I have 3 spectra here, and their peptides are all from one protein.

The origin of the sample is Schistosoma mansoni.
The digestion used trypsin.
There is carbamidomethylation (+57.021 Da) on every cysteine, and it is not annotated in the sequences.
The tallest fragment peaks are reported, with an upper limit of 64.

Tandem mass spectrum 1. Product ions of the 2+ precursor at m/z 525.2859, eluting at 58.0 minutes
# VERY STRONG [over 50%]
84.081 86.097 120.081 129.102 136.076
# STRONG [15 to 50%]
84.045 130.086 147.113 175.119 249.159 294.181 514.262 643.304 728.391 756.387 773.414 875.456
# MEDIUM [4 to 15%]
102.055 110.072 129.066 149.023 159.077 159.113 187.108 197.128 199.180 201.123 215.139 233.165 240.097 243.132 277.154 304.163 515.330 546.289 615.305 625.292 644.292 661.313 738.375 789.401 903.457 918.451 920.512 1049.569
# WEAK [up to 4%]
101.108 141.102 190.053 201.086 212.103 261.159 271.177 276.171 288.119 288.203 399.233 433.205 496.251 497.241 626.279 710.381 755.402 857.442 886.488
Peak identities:
* 84.045 = E-H2O immonium
* 84.081 = K-NH3 immonium
* 86.097 = L/I immonium
* 101.108 = K immonium
* 102.055 = a1
* 120.081 = F immonium
* 129.102 = y1-H2O
* 130.086 = y1-NH3
* 147.113 = y1
* 215.139 = a2
* 233.165 = LF-CO internal
* 243.132 = b2
* 261.159 = LF internal
* 276.171 = y2-H2O
* 277.154 = y2-NH3
* 294.181 = y2
* 399.233 = b3
* 496.251 = b4-H2O
* 514.262 = b4
* 615.305 = a5
* 625.292 = b5-H2O
* 626.279 = b5-NH3
* 643.304 = b5
* 728.391 = a6
* 738.375 = b6-H2O
* 756.387 = b6
* 875.456 = a7
* 903.457 = b7
* 920.512 = y7
Interpretation: ELRDELFK (prob. 99%)

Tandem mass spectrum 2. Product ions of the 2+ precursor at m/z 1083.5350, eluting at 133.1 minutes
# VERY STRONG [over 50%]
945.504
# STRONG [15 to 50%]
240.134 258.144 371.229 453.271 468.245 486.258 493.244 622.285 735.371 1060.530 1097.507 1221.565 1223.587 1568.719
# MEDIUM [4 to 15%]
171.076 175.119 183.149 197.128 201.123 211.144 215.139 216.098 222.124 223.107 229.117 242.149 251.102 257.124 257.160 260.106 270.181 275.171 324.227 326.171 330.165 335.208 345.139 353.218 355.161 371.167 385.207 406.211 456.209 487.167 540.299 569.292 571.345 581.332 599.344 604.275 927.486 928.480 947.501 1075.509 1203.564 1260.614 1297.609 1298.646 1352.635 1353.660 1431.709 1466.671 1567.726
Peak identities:
* 183.149 = PL-CO internal
* 197.128 = IT-H2O internal
* 201.123 = LD-CO internal
* 211.144 = PL internal
* 215.139 = IT internal
* 216.098 = TN internal
* 229.117 = LD internal
* 240.134 = b2-H2O
* 257.160 = y2-H2O
* 258.144 = b2
* 260.106 = MQ internal
* 275.171 = y2
* 324.227 = PLI internal
* 326.171 = DPL internal
* 330.165 = DIT internal
* 345.139 = TNE internal
* 353.218 = b3-H2O
* 371.229 = b3
* 406.211 = y3
* 453.271 = PLIE internal
* 468.245 = b4-H2O
* 486.258 = b4
* 493.244 = y4
* 540.299 = PLIES internal
* 571.345 = a5
* 581.332 = b5-H2O
* 599.344 = b5
* 604.275 = y5-H2O
* 622.285 = y5
* 735.371 = y6
* 927.486 = y8-H2O
* 928.480 = y8-NH3
* 945.504 = y8
* 1060.530 = y9
* 1203.564 = b10-H2O
* 1221.565 = b10
* 1223.587 = y10
* 1352.635 = y11
* 1431.709 = b12
* 1466.671 = y12
* 1567.726 = y13
* 1568.719 = y13 isotope
Interpretation: EKLDITNEYDPLIESMQK (prob. 99%)

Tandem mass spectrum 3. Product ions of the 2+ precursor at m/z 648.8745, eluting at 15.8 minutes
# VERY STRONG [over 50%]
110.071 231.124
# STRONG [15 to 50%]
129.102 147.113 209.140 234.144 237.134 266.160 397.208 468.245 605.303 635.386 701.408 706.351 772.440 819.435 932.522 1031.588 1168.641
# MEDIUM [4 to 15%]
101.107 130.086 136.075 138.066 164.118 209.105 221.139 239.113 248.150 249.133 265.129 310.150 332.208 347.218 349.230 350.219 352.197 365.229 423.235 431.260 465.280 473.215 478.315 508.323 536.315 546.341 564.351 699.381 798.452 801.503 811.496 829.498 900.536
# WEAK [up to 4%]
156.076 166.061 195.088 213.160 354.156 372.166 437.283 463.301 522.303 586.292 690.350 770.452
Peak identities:
* 101.107 = a1
* 110.071 = H immonium
* 129.102 = y1-H2O
* 130.086 = y1-NH3
* 136.075 = Y immonium
* 147.113 = y1
* 209.105 = HA internal
* 209.140 = HV-CO internal
* 213.160 = VI internal
* 234.144 = y2
* 237.134 = HV internal
* 239.113 = TH internal
* 248.150 = b2-H2O
* 249.133 = b2-NH3
* 266.160 = b2
* 310.150 = THA internal
* 347.218 = b3-H2O
* 350.219 = HVI internal
* 352.197 = ITH internal
* 365.229 = b3
* 372.166 = HAY internal
* 397.208 = y3
* 423.235 = ITHA internal
* 463.301 = HVII internal
* 465.280 = IITH internal
* 468.245 = y4
* 473.215 = THAY internal
* 478.315 = b4
* 605.303 = y5
* 706.351 = y6
* 801.503 = a7
* 811.496 = b7-H2O
* 819.435 = y7
* 829.498 = b7
* 900.536 = b8
* 932.522 = y8
* 1031.588 = y9
* 1168.641 = y10
Interpretation: KHVIITHAYSK (prob. 99%)

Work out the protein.
Rab GTPase domain-containing protein (A0A3Q0KDD7).

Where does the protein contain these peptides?
EKLDITNEYDPLIESMQK (121-138), ELRDELFK (144-151), KHVIITHAYSK (378-388).

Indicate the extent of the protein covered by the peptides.
They cover 9% of the protein, 37 of its 396 residues.